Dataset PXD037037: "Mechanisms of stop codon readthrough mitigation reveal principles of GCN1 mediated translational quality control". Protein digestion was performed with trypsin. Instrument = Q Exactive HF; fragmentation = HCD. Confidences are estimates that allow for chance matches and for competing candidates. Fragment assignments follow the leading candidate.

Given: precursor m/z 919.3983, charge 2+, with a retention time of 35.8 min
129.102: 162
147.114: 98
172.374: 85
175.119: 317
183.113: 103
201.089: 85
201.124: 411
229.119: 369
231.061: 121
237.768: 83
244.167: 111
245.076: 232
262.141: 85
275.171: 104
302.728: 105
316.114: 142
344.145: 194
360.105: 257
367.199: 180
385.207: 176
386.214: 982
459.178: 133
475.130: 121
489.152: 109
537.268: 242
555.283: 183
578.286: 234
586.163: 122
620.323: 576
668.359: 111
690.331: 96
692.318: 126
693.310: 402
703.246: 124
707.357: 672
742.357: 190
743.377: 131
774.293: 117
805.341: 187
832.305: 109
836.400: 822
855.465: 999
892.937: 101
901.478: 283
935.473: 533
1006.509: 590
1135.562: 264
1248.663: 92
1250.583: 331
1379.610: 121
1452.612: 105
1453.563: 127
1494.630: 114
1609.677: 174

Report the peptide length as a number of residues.
It has 16 residues.

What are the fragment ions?
mz,ion
386.214,y3
836.400,y7
707.357,y6
1006.509,y9
620.323,y5
935.473,y8
201.124,a2
229.119,b2
1250.583,y11
175.119,y1
1135.562,y10
360.105,int EDD
245.076,int ED
344.145,b3
805.341,y14^2
1609.677,y14
316.114,int DEA
459.178,b4
703.246,b6
231.061,int DD
1379.610,y12
475.130,int DDED
1494.630,y13
690.331,y6-NH3

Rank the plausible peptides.
VEDDEDEAVESPHPNR (confidence 99%)